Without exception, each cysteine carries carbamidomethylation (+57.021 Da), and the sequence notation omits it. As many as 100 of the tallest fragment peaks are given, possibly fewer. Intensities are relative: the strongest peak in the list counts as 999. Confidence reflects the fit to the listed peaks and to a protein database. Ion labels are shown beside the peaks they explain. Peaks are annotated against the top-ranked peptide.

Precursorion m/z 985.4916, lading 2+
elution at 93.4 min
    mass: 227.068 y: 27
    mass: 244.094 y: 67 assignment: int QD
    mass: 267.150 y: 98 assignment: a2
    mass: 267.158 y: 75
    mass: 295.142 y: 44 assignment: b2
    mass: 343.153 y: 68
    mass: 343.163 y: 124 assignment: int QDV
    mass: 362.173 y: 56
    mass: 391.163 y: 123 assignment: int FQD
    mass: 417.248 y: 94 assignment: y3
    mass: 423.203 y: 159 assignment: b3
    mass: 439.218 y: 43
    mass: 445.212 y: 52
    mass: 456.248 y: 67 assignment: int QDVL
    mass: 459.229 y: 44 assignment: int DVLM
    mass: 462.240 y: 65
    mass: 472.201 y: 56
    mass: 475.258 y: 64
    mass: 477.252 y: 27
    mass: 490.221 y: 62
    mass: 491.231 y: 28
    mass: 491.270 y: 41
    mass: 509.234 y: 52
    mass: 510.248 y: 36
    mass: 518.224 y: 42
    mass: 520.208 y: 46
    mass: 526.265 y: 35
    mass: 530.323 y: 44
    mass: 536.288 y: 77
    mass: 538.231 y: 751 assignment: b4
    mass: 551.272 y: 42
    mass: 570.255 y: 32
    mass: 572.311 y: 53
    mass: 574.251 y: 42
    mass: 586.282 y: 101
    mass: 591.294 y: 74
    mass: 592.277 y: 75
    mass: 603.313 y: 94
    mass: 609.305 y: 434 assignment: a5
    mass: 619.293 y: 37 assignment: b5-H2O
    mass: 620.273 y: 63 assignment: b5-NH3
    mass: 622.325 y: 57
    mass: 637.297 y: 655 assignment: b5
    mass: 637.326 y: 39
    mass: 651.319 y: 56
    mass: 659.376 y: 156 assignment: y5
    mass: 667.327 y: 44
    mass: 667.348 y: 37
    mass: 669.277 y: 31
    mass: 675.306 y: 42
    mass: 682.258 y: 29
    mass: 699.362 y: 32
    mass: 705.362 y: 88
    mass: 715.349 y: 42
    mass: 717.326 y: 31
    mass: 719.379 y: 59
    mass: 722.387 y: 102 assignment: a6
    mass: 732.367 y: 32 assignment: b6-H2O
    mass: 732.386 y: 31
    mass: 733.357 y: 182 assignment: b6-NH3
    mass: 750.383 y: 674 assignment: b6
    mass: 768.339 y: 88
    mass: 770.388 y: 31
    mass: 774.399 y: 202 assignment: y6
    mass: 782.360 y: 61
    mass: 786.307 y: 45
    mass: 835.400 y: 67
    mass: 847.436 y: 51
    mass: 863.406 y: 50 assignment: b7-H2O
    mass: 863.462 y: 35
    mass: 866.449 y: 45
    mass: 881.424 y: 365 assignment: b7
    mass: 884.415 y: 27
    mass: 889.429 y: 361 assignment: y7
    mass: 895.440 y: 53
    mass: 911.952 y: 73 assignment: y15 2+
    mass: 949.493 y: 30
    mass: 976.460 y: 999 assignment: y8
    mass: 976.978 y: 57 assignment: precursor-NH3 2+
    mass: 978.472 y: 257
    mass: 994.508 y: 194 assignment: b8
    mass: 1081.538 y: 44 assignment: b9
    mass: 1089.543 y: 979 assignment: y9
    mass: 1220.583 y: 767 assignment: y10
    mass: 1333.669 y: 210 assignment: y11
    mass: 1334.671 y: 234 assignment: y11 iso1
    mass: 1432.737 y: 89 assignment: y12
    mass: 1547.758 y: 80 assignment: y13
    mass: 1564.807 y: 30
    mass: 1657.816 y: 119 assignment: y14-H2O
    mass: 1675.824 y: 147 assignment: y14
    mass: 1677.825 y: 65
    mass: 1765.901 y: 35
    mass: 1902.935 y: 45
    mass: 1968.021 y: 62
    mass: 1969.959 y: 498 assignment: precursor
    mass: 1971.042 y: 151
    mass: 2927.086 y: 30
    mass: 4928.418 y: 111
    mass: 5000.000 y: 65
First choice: FFQDVLMLSDDELELR
Estimated probability: 0.99
Chemical formula: C88H136N20O29S
Error: +9.3 ppm
Matched intensity: 73%
Bonds covered: 12 of 15
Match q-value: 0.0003
Order taken from the database: E12-L13, E14-R16

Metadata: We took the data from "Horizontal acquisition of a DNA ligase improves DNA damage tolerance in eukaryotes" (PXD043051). The sample comes from Adineta vaga. Sample conditions: material: whole animal soluble protein extract. The digestion used trypsin. What were the spectra measured on? timsTOF Pro.